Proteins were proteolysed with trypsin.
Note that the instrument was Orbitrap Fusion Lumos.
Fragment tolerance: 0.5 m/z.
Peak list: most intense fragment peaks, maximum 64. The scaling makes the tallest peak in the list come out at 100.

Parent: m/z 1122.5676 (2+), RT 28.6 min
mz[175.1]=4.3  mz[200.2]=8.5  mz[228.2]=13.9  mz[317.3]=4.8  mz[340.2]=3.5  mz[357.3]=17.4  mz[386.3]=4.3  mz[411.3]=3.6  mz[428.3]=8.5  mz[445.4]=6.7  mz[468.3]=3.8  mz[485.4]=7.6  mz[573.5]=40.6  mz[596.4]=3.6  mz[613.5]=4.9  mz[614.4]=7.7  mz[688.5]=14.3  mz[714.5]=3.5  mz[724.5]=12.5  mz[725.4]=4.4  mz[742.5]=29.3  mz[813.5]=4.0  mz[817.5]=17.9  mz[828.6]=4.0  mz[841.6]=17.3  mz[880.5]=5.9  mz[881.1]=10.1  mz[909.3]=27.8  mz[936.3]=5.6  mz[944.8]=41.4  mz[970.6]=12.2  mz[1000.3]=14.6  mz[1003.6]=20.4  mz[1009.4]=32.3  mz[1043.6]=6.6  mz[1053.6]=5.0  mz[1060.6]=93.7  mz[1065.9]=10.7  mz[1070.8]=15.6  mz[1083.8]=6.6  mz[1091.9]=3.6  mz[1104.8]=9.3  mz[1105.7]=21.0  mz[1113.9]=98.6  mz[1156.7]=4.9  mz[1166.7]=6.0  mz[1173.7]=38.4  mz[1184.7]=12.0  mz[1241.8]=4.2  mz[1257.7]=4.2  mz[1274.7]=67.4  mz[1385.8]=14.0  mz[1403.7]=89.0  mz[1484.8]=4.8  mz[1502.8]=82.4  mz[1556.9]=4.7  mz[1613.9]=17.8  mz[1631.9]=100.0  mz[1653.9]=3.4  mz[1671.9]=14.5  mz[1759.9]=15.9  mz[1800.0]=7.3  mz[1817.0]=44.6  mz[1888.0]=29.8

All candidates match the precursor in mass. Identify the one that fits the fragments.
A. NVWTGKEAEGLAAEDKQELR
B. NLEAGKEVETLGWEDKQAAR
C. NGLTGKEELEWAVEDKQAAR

It is B, NLEAGKEVETLGWEDKQAAR. Match counts for b and y ions: 2 for A, 36 for B and 15 for C.

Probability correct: 99%
Matched peaks:
  175.1 y1
  200.2 a2
  228.2 b2
  317.3 y3
  340.2 b3-17
  357.3 b3
  411.3 b4-17
  428.3 b4
  445.4 y4
  468.3 b5-17
  485.4 b5
  573.5 y5
  596.4 b6-17
  613.5 b6
  688.5 y6
  714.5 a7
  724.5 b7-18
  742.5 b7
  813.5 a8
  817.5 y7
  841.6 b8
  880.5 y15^2+
  909.3 y16^2+
  944.8 y17^2+
  970.6 b9
  1000.3 y18-18^2+ or b18^2+
  1003.6 y8
  1009.4 y18^2+
  1053.6 b10-18
  1060.6 y9
  1065.9 y19^2+
  1113.9 prec-18^2+
  1166.7 b11-18
  1173.7 y10
  1184.7 b11
  1241.8 b12
  1257.7 y11-17
  1274.7 y11
  1385.8 y12-18
  1403.7 y12
  1484.8 y13-18
  1502.8 y13
  1556.9 b14
  1613.9 y14-18
  1631.9 y14
  1653.9 b15-18
  1671.9 b15
  1759.9 y15
  1817.0 y16
  1888.0 y17